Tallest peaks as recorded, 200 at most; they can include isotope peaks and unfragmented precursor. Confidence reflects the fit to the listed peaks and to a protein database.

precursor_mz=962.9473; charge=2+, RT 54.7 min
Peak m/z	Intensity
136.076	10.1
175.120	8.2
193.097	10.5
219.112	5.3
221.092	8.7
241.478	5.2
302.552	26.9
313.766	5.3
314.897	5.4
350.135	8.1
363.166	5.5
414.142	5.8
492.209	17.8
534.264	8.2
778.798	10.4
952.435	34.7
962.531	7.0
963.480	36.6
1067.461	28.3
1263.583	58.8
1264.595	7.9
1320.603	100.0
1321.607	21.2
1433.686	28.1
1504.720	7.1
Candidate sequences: {"GYEAALGPVDSTTESNSAR": "99%"}
Molecular formula: C79H125N23O33; Theoretical neutral mass: 1923.8810 Da; Intensity explained: 76%; Neutral mass: 1923.880 Da
Explained peaks: 136.076 immonium Y, 175.120 y1, 193.097 a2, 221.092 b2, 350.135 b3, 492.209 b5, 534.264 y5, 952.435 y9, 1067.461 y10, 1263.583 y12, 1264.595 y12+i, 1320.603 y13, 1321.607 y13+i, 1433.686 y14, 1504.720 y15

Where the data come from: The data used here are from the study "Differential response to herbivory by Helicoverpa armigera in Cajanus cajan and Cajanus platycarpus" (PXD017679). Sample organism: Cajanus cajan. Experimental condition: material: leaf. The peptides come from proteins digested with trypsin. Spectrometer: Q Exactive HF.